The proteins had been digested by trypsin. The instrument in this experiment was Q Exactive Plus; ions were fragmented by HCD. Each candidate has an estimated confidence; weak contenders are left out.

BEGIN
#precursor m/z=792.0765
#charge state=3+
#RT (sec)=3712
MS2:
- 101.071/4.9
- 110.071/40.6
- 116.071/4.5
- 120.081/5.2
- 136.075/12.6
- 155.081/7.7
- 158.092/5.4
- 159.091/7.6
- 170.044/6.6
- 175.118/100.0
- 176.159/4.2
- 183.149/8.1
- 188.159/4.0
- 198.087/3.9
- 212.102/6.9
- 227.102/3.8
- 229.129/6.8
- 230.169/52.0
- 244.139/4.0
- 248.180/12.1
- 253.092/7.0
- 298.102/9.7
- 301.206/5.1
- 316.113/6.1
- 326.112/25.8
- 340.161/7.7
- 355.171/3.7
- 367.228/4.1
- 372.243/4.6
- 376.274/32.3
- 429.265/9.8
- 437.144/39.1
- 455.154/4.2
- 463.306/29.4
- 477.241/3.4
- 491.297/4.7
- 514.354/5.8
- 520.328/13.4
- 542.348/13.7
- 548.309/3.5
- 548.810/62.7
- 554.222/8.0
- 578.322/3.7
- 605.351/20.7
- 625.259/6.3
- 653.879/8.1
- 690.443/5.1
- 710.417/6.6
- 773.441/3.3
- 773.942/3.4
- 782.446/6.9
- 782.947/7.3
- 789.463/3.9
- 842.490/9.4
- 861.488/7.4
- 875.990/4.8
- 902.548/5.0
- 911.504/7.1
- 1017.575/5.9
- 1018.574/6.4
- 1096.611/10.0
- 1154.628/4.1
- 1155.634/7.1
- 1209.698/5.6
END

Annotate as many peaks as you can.
175.118 y1 +R; 326.112 y2 +C(+47.98); 455.154 y3 +E; 554.222 y4 +V; 625.259 y5 +A; 367.228 b1 +(+229.16)-H; 491.297 b4++ +K(+229.16)QE; 1096.611 b5 +D; 548.810 b5++; 1209.698 b6 +I; 605.351 b6++; 653.879 b7++ +P; 710.417 b8++ +I; 782.446 b10++ +SG; 158.092 y1-NH3; 437.144 y3-H2O; 773.441 b10-H2O++; 101.071 imm(Q); 110.071 imm(H); 159.091 imm(W); 230.169 whole tag; 773.942 b10-H2O++ isotope; 782.947 b10++ isotope

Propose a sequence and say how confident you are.
(+229.16)-HK(+229.16)QEDIPISGWAVEC(+47.98)R [good, 90%]

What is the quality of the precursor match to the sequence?
Calc. m/z 792.0790, error -3.2 ppm.